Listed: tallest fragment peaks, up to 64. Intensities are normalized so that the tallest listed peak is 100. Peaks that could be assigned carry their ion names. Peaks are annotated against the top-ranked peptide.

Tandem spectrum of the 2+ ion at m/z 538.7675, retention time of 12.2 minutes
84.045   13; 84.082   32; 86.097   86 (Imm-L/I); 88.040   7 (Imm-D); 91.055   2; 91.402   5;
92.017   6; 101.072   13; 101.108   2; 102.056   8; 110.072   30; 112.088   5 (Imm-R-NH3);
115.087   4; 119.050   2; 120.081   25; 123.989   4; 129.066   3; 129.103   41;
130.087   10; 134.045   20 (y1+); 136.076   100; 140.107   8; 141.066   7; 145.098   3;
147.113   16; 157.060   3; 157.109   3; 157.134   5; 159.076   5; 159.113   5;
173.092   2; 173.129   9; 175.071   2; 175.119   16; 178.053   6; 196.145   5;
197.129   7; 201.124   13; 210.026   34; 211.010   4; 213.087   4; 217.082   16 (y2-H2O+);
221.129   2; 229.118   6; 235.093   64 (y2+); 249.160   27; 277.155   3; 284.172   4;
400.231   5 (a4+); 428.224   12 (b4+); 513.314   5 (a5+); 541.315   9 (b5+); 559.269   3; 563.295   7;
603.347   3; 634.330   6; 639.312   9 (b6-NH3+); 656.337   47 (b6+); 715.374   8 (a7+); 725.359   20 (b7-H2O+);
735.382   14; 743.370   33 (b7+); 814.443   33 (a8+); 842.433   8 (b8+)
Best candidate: RDGVLDSVTD, firm, 99%
Calculated mass: 1075.5146 Da
Precursor mass error: +5.5 ppm
Intensity explained: 42%
Backbone bonds with an ion: 6 of 9
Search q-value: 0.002

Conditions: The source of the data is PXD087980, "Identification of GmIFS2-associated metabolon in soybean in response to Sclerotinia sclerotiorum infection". Biological source: Glycine max. Conditions of this sample: strain: Williams 82; material: stem; genotype: GmIFS2-YFP transgenic; treatment: Sclerotinia sclerotiorum infection; extract: anti-GFP co-immunoprecipitation. The digesting enzyme was trypsin. Instrument used: Q Exactive.